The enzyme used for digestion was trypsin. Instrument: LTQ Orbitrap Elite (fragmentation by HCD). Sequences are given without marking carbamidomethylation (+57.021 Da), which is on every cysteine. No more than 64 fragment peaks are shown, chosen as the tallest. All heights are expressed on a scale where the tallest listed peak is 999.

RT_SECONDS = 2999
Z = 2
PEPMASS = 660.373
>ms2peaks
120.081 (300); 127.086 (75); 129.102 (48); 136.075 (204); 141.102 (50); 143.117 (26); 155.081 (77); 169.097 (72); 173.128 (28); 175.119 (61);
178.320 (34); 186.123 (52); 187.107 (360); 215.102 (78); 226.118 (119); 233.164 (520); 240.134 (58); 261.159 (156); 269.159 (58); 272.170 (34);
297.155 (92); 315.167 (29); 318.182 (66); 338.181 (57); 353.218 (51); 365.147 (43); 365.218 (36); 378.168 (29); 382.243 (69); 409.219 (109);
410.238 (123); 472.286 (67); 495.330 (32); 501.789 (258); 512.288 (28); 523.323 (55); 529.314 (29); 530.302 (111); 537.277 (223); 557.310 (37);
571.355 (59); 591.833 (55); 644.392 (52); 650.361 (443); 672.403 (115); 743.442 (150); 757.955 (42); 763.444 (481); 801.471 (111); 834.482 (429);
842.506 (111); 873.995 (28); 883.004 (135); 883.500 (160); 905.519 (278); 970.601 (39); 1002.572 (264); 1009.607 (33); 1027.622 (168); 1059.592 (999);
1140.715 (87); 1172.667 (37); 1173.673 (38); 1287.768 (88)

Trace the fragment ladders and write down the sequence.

The precursor appears at m/z 660.373 with charge 2+; its neutral mass is 1318.731 Da.

y series, reading in from the C-terminus, initial value water plus a proton (19.018):
y1 175.119: +156.101 = R
y2 338.181: +163.062 = Y
y3 409.219: +71.038 = A
y4 537.277: +128.058 = Q
y5 650.361: +113.084 = L/I
y6 763.444: +113.083 = L/I
y7 834.482: +71.038 = A
y8 905.519: +71.037 = A
y9 1002.572: +97.053 = P
y10 1059.592: +57.020 = G
y11 1172.667: +113.075 = L/I
Remainder from the last y ion to MH+: 147.07 = F

b-ion ladder, read starting at the N-terminus, from a single proton (1.007):
b2 261.159: +260.152 = a gap consistent with F + L/I
b3 318.182: +57.023 = G
b? 557.310: +239.128 = a stretch that the mass alone does not identify

FLGPAALLQAYR is the matched peptide, and its calculated mass is 1318.740 Da. These steps cannot tell L from I.

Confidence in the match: very high, 99%
Fragment annotation: 120.081 -> imm. F; 127.086 -> GP-CO internal; 136.075 -> imm. Y; 141.102 -> PA-CO internal; 155.081 -> GP internal; 169.097 -> PA internal; 175.119 -> y1; 226.118 -> GPA internal; 233.164 -> a2; 240.134 -> PAA internal; 261.159 -> b2; 297.155 -> GPAA internal; 318.182 -> b3; 338.181 -> y2; 353.218 -> PAAL internal; 409.219 -> y3; 501.789 -> y9(2+); 529.314 -> a6; 530.302 -> y10(2+); 537.277 -> y4; 557.310 -> b6; 650.361 -> y5; 763.444 -> y6; 834.482 -> y7; 905.519 -> y8; 1002.572 -> y9; 1059.592 -> y10; 1172.667 -> y11; 1173.673 -> y11 isotope